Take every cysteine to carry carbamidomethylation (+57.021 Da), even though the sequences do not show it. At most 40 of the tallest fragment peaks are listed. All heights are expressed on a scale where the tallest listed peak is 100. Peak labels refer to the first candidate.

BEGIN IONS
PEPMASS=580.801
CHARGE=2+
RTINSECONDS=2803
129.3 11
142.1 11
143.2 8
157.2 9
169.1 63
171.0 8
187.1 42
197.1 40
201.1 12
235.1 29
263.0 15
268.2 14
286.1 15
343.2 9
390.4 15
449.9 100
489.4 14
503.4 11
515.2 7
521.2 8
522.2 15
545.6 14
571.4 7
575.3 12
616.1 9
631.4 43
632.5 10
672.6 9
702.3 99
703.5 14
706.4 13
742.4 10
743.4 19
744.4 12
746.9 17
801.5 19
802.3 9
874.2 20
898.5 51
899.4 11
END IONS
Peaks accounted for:
390.4,y3
503.4,y4
631.4,y6
702.3,y7
801.5,y8
898.5,y9
449.9,y9²⁺
515.2,y10²⁺
263.0,b2
157.2,y1-H2O
286.1,y2-NH3
235.1,a2
632.5,y6 13C
703.5,y7 13C
899.4,y9 13C
Proposed peptide: MMPVAGALSQR [0.99]
Modified residues: none | Formula: C48H85N15O14S2 | Theoretical neutral mass: 1159.5842 Da | Backbone bonds with an ion: 7 of 10 | Measured neutral mass: 1159.587 Da | Stretches of unproven order: G6-A7, S9-R11

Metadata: The analysed material came from Methylorubrum extorquens PA1. Conditions of this sample: strain: PA1; material: bacterial cells. Peptides were produced with trypsin as the protease. Instrument: Orbitrap Fusion, HCD. Fragment tolerance: 0.5 m/z.